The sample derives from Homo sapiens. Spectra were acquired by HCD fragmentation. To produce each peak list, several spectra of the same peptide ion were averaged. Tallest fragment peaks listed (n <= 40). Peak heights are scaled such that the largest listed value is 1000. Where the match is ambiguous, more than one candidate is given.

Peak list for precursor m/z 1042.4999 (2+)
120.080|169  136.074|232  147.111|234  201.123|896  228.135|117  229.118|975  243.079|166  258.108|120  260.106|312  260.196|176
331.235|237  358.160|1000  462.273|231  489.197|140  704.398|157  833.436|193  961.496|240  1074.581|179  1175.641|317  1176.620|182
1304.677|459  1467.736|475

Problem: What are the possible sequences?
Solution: DLEMQYETLQEELMALK (confidence 99%)

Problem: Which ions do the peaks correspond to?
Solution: 136.074 immonium Y, 147.111 y1, 201.123 a2, 229.118 b2, 258.108 int QE, 260.106 int MQ, 260.196 y2, 331.235 y3, 358.160 b3, 462.273 y4, 489.197 b4, 704.398 y6, 833.436 y7, 961.496 y8, 1074.581 y9, 1175.641 y10, 1304.677 y11, 1467.736 y12

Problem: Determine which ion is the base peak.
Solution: For m/z 358.160, the assignment is b3: the first 3 residues (DLE), charge 1+.

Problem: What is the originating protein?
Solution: Keratin, type I cytoskeletal 9 (KRT9, P35527), residues 273 to 289.

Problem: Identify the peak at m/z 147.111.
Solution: Ion: y1. m/z: 147.111. Corresponds to the last residue (K), charge 1+.

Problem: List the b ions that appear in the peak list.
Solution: b2, b3 and b4.